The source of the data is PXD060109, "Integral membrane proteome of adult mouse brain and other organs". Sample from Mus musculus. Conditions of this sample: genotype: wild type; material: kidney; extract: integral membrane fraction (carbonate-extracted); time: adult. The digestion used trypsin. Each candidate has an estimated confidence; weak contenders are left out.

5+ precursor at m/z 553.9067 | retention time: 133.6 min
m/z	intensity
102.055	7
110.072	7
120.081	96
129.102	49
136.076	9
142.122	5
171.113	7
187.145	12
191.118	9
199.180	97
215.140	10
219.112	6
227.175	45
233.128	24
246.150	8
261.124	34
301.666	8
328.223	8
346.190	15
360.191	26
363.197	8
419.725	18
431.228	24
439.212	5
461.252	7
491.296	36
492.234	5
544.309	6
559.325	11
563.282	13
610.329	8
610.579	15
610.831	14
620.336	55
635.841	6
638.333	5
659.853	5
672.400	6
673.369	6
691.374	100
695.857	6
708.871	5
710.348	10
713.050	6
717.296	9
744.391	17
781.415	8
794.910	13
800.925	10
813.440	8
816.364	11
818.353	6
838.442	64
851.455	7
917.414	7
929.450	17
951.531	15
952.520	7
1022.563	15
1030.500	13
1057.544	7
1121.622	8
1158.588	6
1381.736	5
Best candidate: unknown